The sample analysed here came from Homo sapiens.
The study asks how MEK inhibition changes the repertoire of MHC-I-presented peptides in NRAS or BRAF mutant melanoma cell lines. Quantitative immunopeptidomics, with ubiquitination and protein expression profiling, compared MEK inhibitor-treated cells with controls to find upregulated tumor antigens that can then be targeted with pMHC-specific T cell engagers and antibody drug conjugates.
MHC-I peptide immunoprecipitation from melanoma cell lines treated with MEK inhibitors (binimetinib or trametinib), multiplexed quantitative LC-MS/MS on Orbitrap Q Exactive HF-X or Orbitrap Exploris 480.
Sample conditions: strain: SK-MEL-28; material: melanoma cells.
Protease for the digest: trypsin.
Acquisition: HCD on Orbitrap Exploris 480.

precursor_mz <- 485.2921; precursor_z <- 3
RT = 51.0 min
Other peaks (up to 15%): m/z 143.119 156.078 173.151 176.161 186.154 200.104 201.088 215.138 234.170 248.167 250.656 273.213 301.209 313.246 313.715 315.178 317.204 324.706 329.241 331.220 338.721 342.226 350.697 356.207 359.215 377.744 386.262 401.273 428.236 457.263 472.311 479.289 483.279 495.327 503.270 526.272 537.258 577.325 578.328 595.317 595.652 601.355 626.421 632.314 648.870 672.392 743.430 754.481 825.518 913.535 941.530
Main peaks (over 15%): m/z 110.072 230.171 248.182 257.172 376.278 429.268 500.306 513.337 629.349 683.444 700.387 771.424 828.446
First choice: [TMT6plex]-AQAEAAGLHK[TMT6plex] - 99%
Modified residues: a TMT 6/10/11-plex tag on the N-terminus and a TMT 6/10/11-plex tag on K10
Theoretical neutral mass: 1452.8455 Da
Explained intensity: 84%
Backbone bonds with an ion: 9 of 9
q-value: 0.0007
Measured neutral mass: 1452.854 Da
Order not fixed by the main ion series: none
Fragment ions: 257.172 [y2++]; 376.278 [y1]; 828.446 [b7]; 513.337 [y2]; 110.072 [H immonium]; 629.349 [b4]; 230.171 [intact tag]; 700.387 [b5]; 500.306 [b3]; 771.424 [b6]; 429.268 [b2]; 683.444 [y4]; 941.530 [b8]; 301.209 [b1]; 754.481 [y5]; 601.355 [a4]; 342.226 [y4++]; 672.392 [a5]; 913.535 [a8]; 313.715 [y3++]; 472.311 [a3]; 626.421 [y3]; 273.213 [a1]; 825.518 [y6]; 377.744 [y5++]; 743.430 [a6]; 200.104 [int. QA]; 201.088 [int. AE]; 401.273 [a2]; 495.327 [y2-H2O]; 479.289 [precursor-H2O+++]; 483.279 [b3-NH3]